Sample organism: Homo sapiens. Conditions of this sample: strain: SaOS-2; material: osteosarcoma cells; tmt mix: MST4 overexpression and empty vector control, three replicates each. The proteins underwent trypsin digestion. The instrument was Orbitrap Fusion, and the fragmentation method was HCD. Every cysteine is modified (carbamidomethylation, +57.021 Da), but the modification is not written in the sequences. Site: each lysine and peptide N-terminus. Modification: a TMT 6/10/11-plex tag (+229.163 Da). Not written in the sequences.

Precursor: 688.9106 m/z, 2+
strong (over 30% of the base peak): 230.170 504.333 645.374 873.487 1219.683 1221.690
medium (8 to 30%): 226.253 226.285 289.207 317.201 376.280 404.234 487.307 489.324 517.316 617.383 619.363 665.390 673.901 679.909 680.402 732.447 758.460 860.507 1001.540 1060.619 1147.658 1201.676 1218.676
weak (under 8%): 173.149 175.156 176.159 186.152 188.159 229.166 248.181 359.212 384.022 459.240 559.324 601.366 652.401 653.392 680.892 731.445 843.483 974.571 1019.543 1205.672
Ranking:
  SSLQLDQK, 99%
Modified residues: only the fixed ones; Matched intensity: 65%; Bonds covered: 7 of 7; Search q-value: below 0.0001; Protein: Arf-GAP with SH3 domain, ANK repeat and PH domain-containing protein 1 (ASAP1, Q9ULH1); Protein positions: 295-302; Taxon: Homo sapiens; Precursor neutral mass: 1375.807 Da; Stretches of unproven order: none
Assignments: 376.280 y_1, 504.333 y_2, 619.363 y_3, 732.447 y_4, 860.507 y_5, 487.307 y_6 2+, 1060.619 y_7, 317.201 b_1, 404.234 b_2, 517.316 b_3, 645.374 b_4, 758.460 b_5, 873.487 b_6, 1001.540 b_7, 843.483 y_5-NH3, 289.207 a_1, 489.324 a_3, 617.383 a_4, 679.909 p-H2O 2+, 680.402 p-NH3 2+, 230.170 cleaved tag